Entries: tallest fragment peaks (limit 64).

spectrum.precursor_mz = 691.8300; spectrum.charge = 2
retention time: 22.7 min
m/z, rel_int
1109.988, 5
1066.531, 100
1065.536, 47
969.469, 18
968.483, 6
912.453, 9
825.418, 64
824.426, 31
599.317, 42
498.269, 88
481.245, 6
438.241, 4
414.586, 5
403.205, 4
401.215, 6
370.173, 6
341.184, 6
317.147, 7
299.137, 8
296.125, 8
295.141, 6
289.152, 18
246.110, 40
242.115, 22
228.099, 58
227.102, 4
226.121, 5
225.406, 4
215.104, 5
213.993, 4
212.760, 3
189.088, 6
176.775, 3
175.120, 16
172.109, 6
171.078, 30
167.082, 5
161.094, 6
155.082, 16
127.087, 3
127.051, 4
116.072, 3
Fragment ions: 127.087: internal PG-CO, 155.082: internal PG, 161.094: a2, 171.078: b2-H2O, 175.120: y1, 189.088: b2, 226.121: internal GAP, 227.102: internal PQ[Deamidated], 228.099: b3-H2O, 242.115: internal PGS, 246.110: b3, 289.152: a4, 299.137: b4-H2O, 317.147: b4, 401.215: y3, 481.245: y4-NH3, 498.269: y4, 599.317: y5, 825.418: y7, 912.453: y8, 969.469: y9, 1066.531: y10
Hits:
#1 TSGAPGSPQ[Deamidated]TPPER, probability 90%
Theoretical neutral mass: 1381.6474 Da
Error: -1.4 ppm
Cleavages seen: 10 of 13
From protein: Protein HEXIM2 (HEXIM2, Q96MH2)
Location: 23-36
Neutral mass: 1381.645 Da
Order not shown by the fragments: T1-S2, P8-Q9, P12-E13

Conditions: The sample material stems from Homo sapiens. The protease used was trypsin. Ion dissociation was performed by HCD.